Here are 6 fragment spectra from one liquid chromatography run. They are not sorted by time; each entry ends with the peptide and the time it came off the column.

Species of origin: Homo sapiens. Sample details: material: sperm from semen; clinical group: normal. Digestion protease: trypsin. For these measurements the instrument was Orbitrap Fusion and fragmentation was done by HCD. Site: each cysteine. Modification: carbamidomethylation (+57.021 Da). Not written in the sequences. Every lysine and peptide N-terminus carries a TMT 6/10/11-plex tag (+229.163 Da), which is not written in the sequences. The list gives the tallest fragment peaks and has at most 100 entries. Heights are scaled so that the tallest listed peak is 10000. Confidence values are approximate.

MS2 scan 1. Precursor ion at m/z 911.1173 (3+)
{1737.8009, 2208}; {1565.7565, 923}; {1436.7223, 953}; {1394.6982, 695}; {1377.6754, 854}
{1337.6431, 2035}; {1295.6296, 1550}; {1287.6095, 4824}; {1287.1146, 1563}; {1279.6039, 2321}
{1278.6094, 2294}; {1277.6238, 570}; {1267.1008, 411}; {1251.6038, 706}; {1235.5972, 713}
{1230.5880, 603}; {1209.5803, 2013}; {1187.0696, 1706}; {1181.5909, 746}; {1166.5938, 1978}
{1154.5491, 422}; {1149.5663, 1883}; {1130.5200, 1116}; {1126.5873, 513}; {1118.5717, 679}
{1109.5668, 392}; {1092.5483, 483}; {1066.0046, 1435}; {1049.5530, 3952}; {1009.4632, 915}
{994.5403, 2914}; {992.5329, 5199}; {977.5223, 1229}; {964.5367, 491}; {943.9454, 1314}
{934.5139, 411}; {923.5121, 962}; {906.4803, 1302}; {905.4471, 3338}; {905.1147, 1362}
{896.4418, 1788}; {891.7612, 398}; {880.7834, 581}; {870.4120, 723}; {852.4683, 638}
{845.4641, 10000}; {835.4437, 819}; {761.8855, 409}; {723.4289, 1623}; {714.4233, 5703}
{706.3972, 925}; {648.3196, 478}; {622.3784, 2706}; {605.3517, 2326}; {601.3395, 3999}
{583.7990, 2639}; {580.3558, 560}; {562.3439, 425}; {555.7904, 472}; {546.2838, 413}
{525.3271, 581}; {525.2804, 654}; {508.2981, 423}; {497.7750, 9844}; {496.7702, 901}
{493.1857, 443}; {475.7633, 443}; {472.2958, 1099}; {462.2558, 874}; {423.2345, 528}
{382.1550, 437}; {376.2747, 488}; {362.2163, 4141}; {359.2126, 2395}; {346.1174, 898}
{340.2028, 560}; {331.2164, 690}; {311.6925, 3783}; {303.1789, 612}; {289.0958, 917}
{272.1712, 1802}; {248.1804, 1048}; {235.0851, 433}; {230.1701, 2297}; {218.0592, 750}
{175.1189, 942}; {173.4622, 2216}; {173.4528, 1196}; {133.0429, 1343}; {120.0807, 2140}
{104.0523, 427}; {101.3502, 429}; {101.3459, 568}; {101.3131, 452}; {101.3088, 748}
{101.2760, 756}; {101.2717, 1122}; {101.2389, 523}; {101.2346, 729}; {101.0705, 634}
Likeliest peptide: ELELMFGCQVEGDAAETPPRPR
Certainty: almost certain
Runners-up: -
What each peak is:
- 101.0705: Q immonium
- 104.0523: M immonium
- 120.0807: F immonium
- 133.0429: C(cam) immonium
- 175.1189: y1
- 218.0592: int GC
- 230.1701: whole tag
- 272.1712: y2
- 289.0958: int CQ
- 303.1789: y5-NH3 2+
- 311.6925: y5 2+
- 331.2164: a1
- 346.1174: int GCQ
- 359.2126: b1
- 362.2163: y6 2+
- 462.2558: y8 2+
- 472.2958: b2
- 493.1857: int FGCQ
- 497.7750: y9 2+
- 508.2981: y4-NH3
- 525.3271: y4
- 546.2838: y10-H2O 2+
- 583.7990: y11 2+
- 601.3395: b3
- 605.3517: y5-NH3
- 622.3784: y5
- 648.3196: y12 2+
- 706.3972: y6-NH3
- 714.4233: b4
- 723.4289: y6
- 761.8855: y14 2+
- 835.4437: y7-NH3
- 845.4641: b5
- 852.4683: y7
- 870.4120: y16 2+
- 905.1147: prec-H2O 3+
- 905.4471: prec-NH3 3+
- 906.4803: y8-NH3
- 923.5121: y8
- 943.9454: y17 2+
- 964.5367: a6
- 977.5223: y9-NH3
- 992.5329: b6
- 994.5403: y9
- 1009.4632: y18 2+
- 1049.5530: b7
- 1066.0046: y19 2+
- 1092.5483: y10-NH3
- 1109.5668: y10
- 1130.5200: y20 2+
- 1149.5663: y11-NH3
- 1166.5938: y11
- 1181.5909: a8
- 1187.0696: y21 2+
- 1209.5803: b8
- 1230.5880: b20 2+
- 1277.6238: y12-H2O
- 1278.6094: y12-NH3
- 1279.6039: y12-NH3 iso1
- 1295.6296: y12
- 1337.6431: b9
- 1377.6754: y13-NH3
- 1394.6982: y13
- 1436.7223: b10
- 1565.7565: b11
- 1737.8009: b13
RT (min): 28.8

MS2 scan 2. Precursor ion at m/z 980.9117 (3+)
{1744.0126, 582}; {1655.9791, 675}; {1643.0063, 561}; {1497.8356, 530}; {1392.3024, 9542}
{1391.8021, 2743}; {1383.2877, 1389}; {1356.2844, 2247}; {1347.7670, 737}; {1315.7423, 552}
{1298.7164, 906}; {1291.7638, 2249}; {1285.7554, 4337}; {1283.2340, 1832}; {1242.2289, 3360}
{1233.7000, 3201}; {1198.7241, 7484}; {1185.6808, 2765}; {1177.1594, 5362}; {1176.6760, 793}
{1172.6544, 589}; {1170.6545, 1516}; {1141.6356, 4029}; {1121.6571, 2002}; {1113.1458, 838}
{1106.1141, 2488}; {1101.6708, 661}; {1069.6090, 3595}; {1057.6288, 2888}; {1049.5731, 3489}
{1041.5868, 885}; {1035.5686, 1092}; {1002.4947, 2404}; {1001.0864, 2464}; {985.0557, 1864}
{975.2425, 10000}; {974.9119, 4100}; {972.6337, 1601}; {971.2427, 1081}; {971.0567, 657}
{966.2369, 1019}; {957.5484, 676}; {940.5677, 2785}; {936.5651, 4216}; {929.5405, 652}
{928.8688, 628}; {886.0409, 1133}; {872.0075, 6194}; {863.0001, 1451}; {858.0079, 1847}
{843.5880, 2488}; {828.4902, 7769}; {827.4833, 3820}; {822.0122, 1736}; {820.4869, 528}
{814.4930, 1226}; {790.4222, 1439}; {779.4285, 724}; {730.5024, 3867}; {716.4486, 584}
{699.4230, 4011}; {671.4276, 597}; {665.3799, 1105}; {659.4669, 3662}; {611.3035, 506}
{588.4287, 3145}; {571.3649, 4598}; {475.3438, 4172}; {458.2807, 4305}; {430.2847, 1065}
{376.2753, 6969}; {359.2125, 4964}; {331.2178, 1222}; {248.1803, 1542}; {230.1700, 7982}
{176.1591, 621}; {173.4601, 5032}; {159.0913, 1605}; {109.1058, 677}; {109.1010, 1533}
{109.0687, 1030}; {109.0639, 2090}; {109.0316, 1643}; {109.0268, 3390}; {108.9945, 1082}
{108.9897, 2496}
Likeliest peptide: EVLQQLETQKSPEELAALVK
Certainty: almost certain
Runners-up: -
What each peak is:
- 230.1700: whole tag
- 331.2178: a1
- 359.2125: b1
- 376.2753: y1
- 430.2847: a2
- 458.2807: b2
- 475.3438: y2
- 571.3649: b3
- 588.4287: y3
- 611.3035: int PEELAA
- 659.4669: y4
- 671.4276: a4
- 699.4230: b4
- 730.5024: y5
- 822.0122: y11 2+
- 827.4833: b5
- 828.4902: b10 2+
- 843.5880: y6
- 863.0001: b11-H2O 2+
- 872.0075: b11 2+
- 886.0409: y12 2+
- 936.5651: y13 2+
- 940.5677: b6
- 972.6337: y7
- 974.9119: prec-H2O 3+
- 975.2425: prec-NH3 3+
- 985.0557: b13 2+
- 1001.0864: y14 2+
- 1049.5731: b14 2+
- 1057.6288: y15 2+
- 1069.6090: b7
- 1101.6708: y8
- 1106.1141: b15 2+
- 1113.1458: y16-NH3 2+
- 1121.6571: y16 2+
- 1141.6356: b16 2+
- 1170.6545: b8
- 1176.6760: y17-H2O 2+
- 1177.1594: b17 2+
- 1185.6808: y17 2+
- 1198.7241: y9
- 1233.7000: b18 2+
- 1242.2289: y18 2+
- 1283.2340: b19 2+
- 1285.7554: y10
- 1291.7638: y19 2+
- 1298.7164: b9
- 1643.0063: y11
- 1655.9791: b10
RT (min): 32.3

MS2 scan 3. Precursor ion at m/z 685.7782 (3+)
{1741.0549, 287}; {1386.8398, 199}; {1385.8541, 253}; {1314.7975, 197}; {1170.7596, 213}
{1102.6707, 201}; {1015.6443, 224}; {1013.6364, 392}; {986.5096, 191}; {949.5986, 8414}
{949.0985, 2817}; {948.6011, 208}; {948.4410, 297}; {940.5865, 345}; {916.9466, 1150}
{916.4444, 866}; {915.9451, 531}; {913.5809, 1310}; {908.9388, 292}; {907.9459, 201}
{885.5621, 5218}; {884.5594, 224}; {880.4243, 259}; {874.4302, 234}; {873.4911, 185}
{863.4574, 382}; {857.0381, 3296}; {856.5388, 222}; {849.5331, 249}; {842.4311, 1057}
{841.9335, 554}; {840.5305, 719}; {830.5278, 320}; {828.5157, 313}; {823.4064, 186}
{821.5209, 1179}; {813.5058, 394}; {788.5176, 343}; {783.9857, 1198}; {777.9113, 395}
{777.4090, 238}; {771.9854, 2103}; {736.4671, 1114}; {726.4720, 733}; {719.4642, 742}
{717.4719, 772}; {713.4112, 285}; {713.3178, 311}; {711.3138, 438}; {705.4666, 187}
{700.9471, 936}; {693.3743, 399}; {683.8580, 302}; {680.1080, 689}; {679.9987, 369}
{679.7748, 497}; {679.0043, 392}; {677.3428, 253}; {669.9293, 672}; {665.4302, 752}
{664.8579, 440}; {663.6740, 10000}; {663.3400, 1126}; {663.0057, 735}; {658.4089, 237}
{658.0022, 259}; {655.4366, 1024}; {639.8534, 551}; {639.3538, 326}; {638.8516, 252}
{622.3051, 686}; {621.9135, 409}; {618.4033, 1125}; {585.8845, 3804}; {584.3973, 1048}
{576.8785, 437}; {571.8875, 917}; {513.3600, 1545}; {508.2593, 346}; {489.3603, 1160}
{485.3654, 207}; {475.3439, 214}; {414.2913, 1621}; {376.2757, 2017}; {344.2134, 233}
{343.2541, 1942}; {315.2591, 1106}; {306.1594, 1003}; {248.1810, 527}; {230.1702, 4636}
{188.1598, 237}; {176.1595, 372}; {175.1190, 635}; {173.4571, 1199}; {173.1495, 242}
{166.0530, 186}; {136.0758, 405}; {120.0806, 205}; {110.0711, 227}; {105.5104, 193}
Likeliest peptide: IAVAAASKPAVEIK
Certainty: almost certain
Runners-up: -
What each peak is:
- 230.1702: whole tag
- 315.2591: a1
- 343.2541: b1
- 376.2757: y1
- 414.2913: b2
- 485.3654: a3
- 489.3603: y2
- 513.3600: b3
- 576.8785: b8-H2O 2+
- 584.3973: b4
- 585.8845: b8 2+
- 618.4033: y3
- 621.9135: y7 2+
- 655.4366: b5
- 665.4302: y8 2+
- 669.9293: b10 2+
- 679.7748: prec-H2O 3+
- 680.1080: prec-NH3 3+
- 700.9471: y9 2+
- 717.4719: y4
- 719.4642: b11 2+
- 726.4720: b6
- 736.4671: y10 2+
- 771.9854: y11 2+
- 783.9857: b12 2+
- 813.5058: b7
- 821.5209: y12 2+
- 840.5305: b13 2+
- 857.0381: y13 2+
- 885.5621: y6
- 1170.7596: b8
RT (min): 23.2

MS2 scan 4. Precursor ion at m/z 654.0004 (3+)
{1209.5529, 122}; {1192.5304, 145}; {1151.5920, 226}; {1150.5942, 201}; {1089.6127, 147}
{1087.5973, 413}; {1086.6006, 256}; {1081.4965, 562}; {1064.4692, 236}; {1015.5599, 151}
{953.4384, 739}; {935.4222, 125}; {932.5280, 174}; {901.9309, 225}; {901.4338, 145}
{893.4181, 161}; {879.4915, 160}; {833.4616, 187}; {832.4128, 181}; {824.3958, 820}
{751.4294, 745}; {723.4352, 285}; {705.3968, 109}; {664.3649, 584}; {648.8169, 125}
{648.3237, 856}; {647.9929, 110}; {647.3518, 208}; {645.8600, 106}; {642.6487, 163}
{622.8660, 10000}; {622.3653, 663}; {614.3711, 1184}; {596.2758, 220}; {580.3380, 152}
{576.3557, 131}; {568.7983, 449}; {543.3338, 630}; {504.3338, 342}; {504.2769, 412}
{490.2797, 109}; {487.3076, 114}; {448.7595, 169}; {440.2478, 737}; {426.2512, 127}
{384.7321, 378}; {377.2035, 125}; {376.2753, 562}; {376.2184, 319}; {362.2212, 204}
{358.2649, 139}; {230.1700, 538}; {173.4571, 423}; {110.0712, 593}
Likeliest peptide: LAEAHQQECCQK
Certainty: almost certain
Runners-up: -
What each peak is:
- 110.0712: H immonium
- 230.1700: whole tag
- 358.2649: y1-H2O
- 376.2184: b5 2+
- 376.2753: y1
- 440.2478: b6 2+
- 487.3076: y2-NH3
- 504.2769: b7 2+
- 504.3338: y2
- 543.3338: b3
- 568.7983: b8 2+
- 596.2758: y7-H2O 2+
- 614.3711: b4
- 647.9929: prec-H2O 3+
- 648.3237: prec-NH3 3+
- 648.8169: b9 2+
- 664.3649: y3
- 723.4352: a5
- 751.4294: b5
- 824.3958: y4
- 879.4915: b6
- 935.4222: y5-H2O
- 953.4384: y5
- 1064.4692: y6-NH3
- 1081.4965: y6
- 1192.5304: y7-NH3
- 1209.5529: y7
RT (min): 13.1

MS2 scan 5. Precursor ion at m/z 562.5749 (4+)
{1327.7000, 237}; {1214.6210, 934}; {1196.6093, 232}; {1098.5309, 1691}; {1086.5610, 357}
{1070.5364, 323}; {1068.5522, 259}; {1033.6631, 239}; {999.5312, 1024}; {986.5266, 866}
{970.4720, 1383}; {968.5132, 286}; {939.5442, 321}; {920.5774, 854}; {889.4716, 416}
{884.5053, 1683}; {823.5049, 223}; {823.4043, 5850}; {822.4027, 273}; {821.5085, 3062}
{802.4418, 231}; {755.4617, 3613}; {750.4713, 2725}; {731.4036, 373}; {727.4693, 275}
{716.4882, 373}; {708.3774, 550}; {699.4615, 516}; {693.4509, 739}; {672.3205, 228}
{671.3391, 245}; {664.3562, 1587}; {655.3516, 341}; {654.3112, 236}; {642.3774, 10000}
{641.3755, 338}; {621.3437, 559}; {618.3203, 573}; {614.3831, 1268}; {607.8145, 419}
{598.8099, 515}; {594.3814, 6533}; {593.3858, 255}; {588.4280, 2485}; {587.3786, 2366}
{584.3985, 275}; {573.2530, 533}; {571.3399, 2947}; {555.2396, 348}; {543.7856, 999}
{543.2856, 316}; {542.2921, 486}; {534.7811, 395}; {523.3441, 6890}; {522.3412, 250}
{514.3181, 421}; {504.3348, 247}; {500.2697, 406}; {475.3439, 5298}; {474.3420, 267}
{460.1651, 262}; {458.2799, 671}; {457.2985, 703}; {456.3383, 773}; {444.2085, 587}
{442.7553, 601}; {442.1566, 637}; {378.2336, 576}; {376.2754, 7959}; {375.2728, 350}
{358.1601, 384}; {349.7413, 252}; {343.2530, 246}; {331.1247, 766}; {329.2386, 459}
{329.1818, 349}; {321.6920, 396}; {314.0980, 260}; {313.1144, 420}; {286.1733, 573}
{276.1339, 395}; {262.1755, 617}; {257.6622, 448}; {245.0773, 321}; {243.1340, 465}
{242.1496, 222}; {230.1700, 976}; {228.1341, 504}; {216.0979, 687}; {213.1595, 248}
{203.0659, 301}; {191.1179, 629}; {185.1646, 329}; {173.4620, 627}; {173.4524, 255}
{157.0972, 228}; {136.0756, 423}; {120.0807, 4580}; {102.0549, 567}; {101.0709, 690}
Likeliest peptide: VQGGALEDSQLVAGVAFK
Certainty: almost certain
Runners-up: -
What each peak is:
- 101.0709: Q immonium
- 102.0549: E immonium
- 120.0807: F immonium
- 157.0972: int GV
- 185.1646: int LV-CO
- 203.0659: int DS
- 213.1595: int LV
- 216.0979: int SQ
- 228.1341: int VAG
- 230.1700: whole tag
- 242.1496: int QL
- 243.1340: int LE
- 245.0773: int ED
- 262.1755: y2 2+
- 313.1144: int DSQ-H2O
- 329.1818: int SQL
- 329.2386: b1
- 331.1247: int DSQ
- 358.1601: int LED
- 376.2754: y1
- 444.2085: int DSQL
- 457.2985: b2
- 460.1651: int EDSQ
- 514.3181: b3
- 523.3441: y2
- 571.3399: b4
- 594.3814: y3
- 614.3831: a5
- 642.3774: b5
- 693.4509: y4
- 727.4693: a6
- 750.4713: y5
- 755.4617: b6
- 821.5085: y6
- 884.5053: b7
- 920.5774: y7
- 999.5312: b8
- 1033.6631: y8
- 1068.5522: b9-H2O
- 1086.5610: b9
- 1196.6093: b10-H2O
- 1214.6210: b10
- 1327.7000: b11
Likely also present: LDYSDFQIVK (3+), giving b2 458.2799, y2 475.3439, y3 588.4280, b3 621.3437, b4 708.3774, y4 716.4882, b5 823.4043, b6 970.4720, b7 1098.5309
RT (min): 31.0

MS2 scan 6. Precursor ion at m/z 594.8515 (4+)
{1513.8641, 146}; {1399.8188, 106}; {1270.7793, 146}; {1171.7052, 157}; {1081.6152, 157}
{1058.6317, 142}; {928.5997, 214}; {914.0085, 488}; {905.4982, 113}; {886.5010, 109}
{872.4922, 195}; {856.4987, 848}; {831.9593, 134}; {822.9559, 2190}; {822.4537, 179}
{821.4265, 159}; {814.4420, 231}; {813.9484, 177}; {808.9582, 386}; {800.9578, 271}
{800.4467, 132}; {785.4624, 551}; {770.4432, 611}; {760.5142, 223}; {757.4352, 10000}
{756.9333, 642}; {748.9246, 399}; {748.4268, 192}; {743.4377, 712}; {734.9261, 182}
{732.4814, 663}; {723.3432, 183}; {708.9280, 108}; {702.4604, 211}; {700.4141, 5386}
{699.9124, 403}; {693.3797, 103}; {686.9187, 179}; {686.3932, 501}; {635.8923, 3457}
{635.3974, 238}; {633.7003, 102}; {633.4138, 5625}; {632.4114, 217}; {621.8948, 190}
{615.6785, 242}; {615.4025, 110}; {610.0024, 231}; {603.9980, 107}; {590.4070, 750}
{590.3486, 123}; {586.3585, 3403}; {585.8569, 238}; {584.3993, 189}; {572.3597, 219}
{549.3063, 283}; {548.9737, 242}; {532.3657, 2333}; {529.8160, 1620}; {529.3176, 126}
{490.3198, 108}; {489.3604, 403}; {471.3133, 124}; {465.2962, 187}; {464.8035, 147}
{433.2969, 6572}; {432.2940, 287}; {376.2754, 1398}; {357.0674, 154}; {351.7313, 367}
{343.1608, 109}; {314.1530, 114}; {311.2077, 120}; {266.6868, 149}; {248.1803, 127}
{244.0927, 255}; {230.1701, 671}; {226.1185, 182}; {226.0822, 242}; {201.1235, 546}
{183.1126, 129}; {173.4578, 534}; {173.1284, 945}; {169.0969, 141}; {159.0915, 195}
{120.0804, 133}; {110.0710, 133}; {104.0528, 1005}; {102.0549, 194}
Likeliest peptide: KDQVELVENMVTVGK
Certainty: almost certain
Runners-up: -
What each peak is:
- 102.0549: E immonium
- 104.0528: M immonium
- 173.1284: int VT-CO
- 183.1126: int VT-H2O
- 201.1235: int VT
- 230.1701: whole tag
- 244.0927: int DQ
- 266.6868: y3 2+
- 343.1608: int DQV
- 351.7313: b2 2+
- 376.2754: y1
- 433.2969: y2
- 465.2962: b4 2+
- 529.8160: b5 2+
- 532.3657: y3
- 586.3585: b6 2+
- 590.3486: prec-H2O 4+
- 615.4025: y4-H2O
- 633.4138: y4
- 635.8923: b7 2+
- 700.4141: b8 2+
- 702.4604: b2
- 732.4814: y5
- 748.4268: b9-H2O 2+
- 748.9246: b9-NH3 2+
- 757.4352: b9 2+
- 813.9484: b10-H2O 2+
- 814.4420: b10-NH3 2+
- 822.9559: b10 2+
- 872.4922: b11 2+
- 914.0085: b12-H2O 2+
- 1058.6317: b5
- 1171.7052: b6
- 1270.7793: b7
- 1399.8188: b8
- 1513.8641: b9
RT (min): 29.8